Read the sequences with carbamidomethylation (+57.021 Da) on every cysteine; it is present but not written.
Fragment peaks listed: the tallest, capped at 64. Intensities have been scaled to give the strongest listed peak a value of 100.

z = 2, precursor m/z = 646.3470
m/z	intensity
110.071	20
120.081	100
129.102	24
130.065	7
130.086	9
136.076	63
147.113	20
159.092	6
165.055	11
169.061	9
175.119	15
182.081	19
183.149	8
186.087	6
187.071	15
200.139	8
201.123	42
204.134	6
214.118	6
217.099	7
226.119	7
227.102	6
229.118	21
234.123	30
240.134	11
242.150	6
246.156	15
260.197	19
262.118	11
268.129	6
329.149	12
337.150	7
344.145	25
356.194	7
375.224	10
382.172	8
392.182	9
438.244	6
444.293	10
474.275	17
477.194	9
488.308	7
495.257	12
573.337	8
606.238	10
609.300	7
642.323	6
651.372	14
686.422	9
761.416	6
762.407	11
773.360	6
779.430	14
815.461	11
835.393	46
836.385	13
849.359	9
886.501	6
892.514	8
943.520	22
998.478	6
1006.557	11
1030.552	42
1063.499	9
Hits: {"EGVNIQYLDLK": "99%"}
Elemental formula: C58H94N14O19
Calculated monoisotopic mass: 1290.6820 Da
Error: -1.9 ppm
Matched intensity: 31%
Bonds covered: 9 of 10
Neutral mass: 1290.679 Da
Order not shown by the fragments: E1-G2
Annotated peaks:
110.071	20	?
120.081	100	?
129.102	24	y_1-H2O
130.065	7	?
130.086	9	y_1-NH3
136.076	63	imm Y
147.113	20	y_1
159.092	6	?
165.055	11	?
169.061	9	b_2-H2O
175.119	15	?
182.081	19	?
183.149	8	?
186.087	6	?
187.071	15	b_2
200.139	8	?
201.123	42	?
204.134	6	?
214.118	6	?
217.099	7	?
226.119	7	?
227.102	6	?
229.118	21	?
234.123	30	?
240.134	11	?
242.150	6	?
246.156	15	?
260.197	19	y_2
262.118	11	?
268.129	6	b_3-H2O
329.149	12	?
337.150	7	?
344.145	25	?
356.194	7	int NIQ
375.224	10	y_3
382.172	8	b_4-H2O
392.182	9	int YLD
438.244	6	y_7-NH3 2+
444.293	10	?
474.275	17	?
477.194	9	?
488.308	7	y_4
495.257	12	b_5-H2O
573.337	8	?
606.238	10	?
609.300	7	?
642.323	6	?
651.372	14	y_5
686.422	9	?
761.416	6	y_6-H2O
762.407	11	y_6-NH3
773.360	6	?
779.430	14	y_6
815.461	11	?
835.393	46	?
836.385	13	?
849.359	9	?
886.501	6	?
892.514	8	y_7
943.520	22	?
998.478	6	?
1006.557	11	y_8
1030.552	42	?
1063.499	9	?
Probably mixed in: NFSGAELEGLVR, charge 2, m/z 646.34; its peaks: y_1 175.119, b_2 262.118, y_4 444.293, y_5 573.337, y_6 686.422, y_7 815.461, y_8 886.501, y_9 943.520, y_10 1030.552

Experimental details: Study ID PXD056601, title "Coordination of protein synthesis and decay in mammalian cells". The sample derives from Mus musculus. Digestion of the proteins employed trypsin. Run on Orbitrap Exploris 480, fragmented with HCD.